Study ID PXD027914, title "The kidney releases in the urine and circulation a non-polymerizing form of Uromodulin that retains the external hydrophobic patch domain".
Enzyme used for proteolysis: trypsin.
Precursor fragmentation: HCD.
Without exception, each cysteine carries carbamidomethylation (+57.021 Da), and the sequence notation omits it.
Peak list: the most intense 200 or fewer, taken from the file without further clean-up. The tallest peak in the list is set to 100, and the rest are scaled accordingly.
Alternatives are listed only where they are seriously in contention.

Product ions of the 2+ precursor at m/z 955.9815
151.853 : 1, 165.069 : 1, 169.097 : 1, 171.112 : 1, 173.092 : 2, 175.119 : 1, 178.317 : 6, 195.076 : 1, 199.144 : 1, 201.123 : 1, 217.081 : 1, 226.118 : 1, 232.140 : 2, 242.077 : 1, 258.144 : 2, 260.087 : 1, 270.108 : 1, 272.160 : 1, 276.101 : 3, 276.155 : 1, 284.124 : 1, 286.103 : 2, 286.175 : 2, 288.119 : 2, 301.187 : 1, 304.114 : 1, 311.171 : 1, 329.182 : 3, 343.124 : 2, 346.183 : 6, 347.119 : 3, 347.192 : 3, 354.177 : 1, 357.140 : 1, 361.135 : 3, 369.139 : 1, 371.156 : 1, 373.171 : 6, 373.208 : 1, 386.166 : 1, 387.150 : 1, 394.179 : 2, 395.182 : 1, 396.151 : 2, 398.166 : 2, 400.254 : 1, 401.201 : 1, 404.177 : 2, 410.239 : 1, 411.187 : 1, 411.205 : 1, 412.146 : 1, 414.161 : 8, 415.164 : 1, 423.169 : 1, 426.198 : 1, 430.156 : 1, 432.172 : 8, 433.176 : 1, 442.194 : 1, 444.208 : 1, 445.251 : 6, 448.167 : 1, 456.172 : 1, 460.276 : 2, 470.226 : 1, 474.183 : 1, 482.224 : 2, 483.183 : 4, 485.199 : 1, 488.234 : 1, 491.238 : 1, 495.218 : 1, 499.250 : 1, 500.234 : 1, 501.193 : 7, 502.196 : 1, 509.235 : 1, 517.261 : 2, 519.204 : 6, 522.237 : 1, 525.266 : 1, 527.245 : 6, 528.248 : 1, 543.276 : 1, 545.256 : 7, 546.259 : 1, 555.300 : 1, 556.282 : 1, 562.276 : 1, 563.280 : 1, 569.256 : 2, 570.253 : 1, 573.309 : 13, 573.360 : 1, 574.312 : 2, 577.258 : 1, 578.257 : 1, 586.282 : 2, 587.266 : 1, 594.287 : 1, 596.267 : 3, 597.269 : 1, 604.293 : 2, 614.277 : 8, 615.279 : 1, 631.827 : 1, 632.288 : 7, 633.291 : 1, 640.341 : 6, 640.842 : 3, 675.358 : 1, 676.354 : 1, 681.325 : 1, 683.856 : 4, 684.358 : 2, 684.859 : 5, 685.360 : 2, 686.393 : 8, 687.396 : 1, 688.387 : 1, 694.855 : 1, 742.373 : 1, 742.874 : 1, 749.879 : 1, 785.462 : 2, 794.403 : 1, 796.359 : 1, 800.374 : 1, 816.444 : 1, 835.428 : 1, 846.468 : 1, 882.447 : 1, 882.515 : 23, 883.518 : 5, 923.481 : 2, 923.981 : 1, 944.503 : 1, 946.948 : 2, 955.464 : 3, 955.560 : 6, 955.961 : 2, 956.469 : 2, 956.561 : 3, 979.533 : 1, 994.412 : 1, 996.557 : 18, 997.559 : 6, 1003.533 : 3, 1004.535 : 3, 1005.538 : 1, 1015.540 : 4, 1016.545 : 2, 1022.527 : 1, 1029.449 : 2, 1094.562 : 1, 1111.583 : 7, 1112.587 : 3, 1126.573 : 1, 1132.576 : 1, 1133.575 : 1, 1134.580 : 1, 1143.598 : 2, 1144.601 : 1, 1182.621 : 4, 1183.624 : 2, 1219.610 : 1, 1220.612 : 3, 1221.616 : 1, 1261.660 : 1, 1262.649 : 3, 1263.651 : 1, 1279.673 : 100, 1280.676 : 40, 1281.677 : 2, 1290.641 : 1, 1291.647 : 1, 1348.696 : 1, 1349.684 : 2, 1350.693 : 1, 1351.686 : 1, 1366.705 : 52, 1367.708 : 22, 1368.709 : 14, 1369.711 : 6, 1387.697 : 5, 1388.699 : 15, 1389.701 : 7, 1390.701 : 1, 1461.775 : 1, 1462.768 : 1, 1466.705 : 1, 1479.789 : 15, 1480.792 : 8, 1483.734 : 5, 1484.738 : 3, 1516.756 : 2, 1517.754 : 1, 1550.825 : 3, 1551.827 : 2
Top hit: GSDTALSPADNPVIQVNGR (prob. 0.99)
PTMs: none
Chemical formula: C79H131N25O30
Error: -0.5 ppm
Matched intensity: 70%
Bonds covered: 16 of 18
Residues the ladder does not order: G1-D3
Fragment ions: 169.10 (internal PA), 173.09 (internal TA), 175.12 (y1), 201.12 (internal LS), 217.08 (internal DT), 232.14 (y2), 242.08 (b3-H2O), 260.09 (b3), 270.11 (internal DTA-H2O), 272.16 (internal ALS), 284.12 (internal PAD), 286.10 (internal SDT-H2O), 286.18 (internal TAL), 288.12 (internal DTA), 304.11 (internal SDT), 311.17 (internal NPV), 343.12 (b4-H2O), 346.18 (y3), 361.14 (b4), 371.16 (internal SPAD), 373.21 (internal TALS), 398.17 (internal PADN), 401.20 (internal DTAL), 404.18 (a5), 414.16 (b5-H2O), 415.16 (b5-H2O+i), 426.20 (internal DNPV), 432.17 (b5), 433.18 (b5+i), 445.25 (y4), 495.22 (internal PADNP), 517.26 (a6), 527.25 (b6-H2O), 528.25 (b6-H2O+i), 545.26 (b6), 546.26 (b6+i), 556.28 (y5-NH3), 573.31 (y5), 574.31 (y5+i), 594.29 (internal PADNPV), 604.29 (a7), 614.28 (b7-H2O), 615.28 (b7-H2O+i), 631.83 (y12-NH3^2), 632.29 (b7), 633.29 (b7+i), 640.34 (y12^2), 640.84 (y12^2+i), 683.86 (y13^2), 684.36 (y13^2+i), 686.39 (y6), 687.40 (y6+i), 785.46 (y7), 800.37 (b9), 882.52 (y8), 883.52 (y8+i), 979.53 (y9-NH3), 996.56 (y9), 997.56 (y9+i), 1029.45 (b11), 1094.56 (y10-NH3), 1111.58 (y10), 1112.59 (y10+i), 1182.62 (y11), 1183.62 (y11+i), 1261.66 (y12-H2O), 1262.65 (y12-NH3), 1263.65 (y12-NH3+i), 1279.67 (y12), 1280.68 (y12+i), 1281.68 (y12+2i), 1348.70 (y13-H2O), 1349.68 (y13-NH3), 1350.69 (y13-NH3+i), 1351.69 (y13-NH3+2i), 1366.71 (y13), 1367.71 (y13+i), 1368.71 (y13+2i), 1369.71 (y13+3i), 1461.78 (y14-H2O), 1462.77 (y14-H2O+i), 1466.71 (b15), 1479.79 (y14), 1480.79 (y14+i), 1550.83 (y15), 1551.83 (y15+i)